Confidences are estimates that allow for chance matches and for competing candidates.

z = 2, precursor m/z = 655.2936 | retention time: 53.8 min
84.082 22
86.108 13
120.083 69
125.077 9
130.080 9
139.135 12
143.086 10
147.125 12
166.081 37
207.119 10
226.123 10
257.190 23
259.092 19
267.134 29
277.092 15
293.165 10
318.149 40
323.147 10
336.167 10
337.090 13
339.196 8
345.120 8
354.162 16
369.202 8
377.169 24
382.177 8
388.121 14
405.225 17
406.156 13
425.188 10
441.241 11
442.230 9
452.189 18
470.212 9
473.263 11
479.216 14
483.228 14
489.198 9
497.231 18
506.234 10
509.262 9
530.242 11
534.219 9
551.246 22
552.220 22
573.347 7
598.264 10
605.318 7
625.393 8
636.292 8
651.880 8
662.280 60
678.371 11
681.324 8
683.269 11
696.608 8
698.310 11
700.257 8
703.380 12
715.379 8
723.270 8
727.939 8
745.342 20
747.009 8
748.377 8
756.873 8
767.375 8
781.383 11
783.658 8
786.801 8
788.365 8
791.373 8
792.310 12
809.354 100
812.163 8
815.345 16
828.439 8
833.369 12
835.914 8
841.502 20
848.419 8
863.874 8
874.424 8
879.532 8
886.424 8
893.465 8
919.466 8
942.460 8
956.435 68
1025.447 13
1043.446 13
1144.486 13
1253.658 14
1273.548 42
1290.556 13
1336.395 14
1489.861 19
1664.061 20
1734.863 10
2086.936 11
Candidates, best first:
* KEM(+15.99)EQFFSTF (confident)
Mods: oxidation on M3; Formula: C60H84N12O19S; Calculated monoisotopic mass: 1308.5696 Da; Error: +2.3 ppm; Organism: Homo sapiens; Observed mass: 1308.573 Da; Residues whose order the peaks leave open: K1-E4
Peak assignments: immonium K-NH3 at 84.082 | immonium F at 120.083 | y2 at 267.134 | y3 at 354.162 | int. FFS at 382.177 | y4-H2O at 483.228 | b4 at 534.219 | b5 at 662.280 | b6-NH3 at 792.310 | b6 at 809.354 | b7 at 956.435 | b8-H2O at 1025.447 | b8 at 1043.446 | b9 at 1144.486

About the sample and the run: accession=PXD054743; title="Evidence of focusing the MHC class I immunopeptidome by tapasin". The sample is from Homo sapiens. Sample details: strain: LCL 721.220; material: B-lymphoblast cell line; genotype: HLA-B*44:05 W147A mutant with tapasin; extract: MHC class I immunoaffinity purified peptides, acid eluted; fraction: 1. No enzymatic digestion preceded the measurement of these peptides. Measured on TripleTOF 5600.